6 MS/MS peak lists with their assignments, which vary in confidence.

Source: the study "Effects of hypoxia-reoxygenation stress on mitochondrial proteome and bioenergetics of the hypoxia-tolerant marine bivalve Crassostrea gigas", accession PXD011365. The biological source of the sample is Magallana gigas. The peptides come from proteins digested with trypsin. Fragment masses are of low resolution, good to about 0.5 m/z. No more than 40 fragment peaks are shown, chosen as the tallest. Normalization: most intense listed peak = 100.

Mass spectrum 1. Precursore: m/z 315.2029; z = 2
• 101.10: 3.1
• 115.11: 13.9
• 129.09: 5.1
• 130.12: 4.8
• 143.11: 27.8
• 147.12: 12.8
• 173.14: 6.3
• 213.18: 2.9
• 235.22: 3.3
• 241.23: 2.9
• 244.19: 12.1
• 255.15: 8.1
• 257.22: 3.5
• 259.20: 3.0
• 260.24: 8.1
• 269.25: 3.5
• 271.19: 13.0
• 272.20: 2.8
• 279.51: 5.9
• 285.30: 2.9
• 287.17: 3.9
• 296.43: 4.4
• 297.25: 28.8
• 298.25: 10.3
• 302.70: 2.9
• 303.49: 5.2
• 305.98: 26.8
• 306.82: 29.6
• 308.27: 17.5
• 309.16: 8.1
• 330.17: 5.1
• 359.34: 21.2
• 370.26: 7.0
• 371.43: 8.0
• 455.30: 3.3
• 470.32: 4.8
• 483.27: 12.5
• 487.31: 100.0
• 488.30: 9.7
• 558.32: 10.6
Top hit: none found

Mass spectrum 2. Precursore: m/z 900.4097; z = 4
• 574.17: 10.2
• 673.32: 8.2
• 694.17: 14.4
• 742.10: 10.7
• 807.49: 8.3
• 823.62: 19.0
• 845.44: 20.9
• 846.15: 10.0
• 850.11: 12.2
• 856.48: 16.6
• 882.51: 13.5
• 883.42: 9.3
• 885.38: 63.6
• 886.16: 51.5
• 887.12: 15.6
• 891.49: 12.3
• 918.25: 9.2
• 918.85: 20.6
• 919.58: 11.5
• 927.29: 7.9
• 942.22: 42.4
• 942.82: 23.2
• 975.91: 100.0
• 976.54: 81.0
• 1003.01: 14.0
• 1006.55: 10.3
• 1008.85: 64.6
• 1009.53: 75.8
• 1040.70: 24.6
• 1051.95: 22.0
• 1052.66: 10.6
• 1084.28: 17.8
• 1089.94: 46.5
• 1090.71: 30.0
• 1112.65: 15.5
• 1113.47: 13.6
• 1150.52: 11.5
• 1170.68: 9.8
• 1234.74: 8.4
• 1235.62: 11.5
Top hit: none found

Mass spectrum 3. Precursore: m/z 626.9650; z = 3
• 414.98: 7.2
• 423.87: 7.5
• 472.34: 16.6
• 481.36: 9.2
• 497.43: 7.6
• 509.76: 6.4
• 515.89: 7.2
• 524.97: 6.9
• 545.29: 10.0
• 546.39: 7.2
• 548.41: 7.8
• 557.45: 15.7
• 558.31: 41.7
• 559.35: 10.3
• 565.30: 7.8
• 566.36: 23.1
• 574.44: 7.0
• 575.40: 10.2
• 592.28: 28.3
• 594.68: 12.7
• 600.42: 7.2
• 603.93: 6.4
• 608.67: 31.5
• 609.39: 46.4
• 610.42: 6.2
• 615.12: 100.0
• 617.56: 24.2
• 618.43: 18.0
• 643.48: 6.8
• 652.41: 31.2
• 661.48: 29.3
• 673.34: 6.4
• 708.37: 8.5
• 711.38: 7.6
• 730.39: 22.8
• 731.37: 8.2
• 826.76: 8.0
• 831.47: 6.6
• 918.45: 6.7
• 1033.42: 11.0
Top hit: none found

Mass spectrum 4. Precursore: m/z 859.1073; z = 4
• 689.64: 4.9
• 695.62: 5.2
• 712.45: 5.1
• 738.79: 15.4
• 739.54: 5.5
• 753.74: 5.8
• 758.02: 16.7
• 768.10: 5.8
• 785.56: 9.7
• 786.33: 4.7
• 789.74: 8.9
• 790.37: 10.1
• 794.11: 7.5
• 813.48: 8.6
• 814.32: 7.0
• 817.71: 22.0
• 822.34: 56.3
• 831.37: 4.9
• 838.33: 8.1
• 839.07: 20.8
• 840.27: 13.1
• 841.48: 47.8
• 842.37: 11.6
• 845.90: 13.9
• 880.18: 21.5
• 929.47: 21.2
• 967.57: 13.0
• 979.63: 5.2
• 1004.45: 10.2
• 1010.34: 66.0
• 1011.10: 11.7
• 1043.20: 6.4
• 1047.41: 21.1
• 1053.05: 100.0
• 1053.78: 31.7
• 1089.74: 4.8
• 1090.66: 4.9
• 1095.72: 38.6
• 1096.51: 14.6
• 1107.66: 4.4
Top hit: unidentified

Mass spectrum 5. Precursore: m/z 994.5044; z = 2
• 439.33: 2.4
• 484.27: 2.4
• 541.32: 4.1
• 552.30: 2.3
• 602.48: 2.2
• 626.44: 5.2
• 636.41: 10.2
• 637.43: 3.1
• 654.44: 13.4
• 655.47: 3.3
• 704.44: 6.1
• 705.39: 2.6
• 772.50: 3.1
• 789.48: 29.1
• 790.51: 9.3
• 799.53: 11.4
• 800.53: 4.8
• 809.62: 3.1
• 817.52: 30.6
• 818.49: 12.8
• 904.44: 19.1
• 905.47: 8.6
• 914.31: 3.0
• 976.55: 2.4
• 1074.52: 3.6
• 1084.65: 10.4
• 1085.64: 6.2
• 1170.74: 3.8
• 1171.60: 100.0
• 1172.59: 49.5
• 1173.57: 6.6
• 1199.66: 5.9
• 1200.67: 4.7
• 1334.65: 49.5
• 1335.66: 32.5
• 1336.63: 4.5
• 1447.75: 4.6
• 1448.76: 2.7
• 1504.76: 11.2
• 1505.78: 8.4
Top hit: no reliable match

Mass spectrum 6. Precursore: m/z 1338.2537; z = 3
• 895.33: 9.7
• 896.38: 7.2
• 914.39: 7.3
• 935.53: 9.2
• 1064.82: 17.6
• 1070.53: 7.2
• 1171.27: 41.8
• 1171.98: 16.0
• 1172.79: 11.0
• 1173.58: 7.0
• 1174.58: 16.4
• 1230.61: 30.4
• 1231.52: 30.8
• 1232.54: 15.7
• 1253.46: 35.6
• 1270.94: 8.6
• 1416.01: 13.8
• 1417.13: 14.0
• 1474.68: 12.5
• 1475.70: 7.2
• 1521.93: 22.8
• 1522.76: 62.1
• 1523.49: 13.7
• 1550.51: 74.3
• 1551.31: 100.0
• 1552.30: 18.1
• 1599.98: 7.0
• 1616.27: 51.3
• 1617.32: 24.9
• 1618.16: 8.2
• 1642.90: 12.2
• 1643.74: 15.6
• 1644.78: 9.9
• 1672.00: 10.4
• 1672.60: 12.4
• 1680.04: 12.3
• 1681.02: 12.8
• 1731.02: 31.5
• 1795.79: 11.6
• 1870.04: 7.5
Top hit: no confident match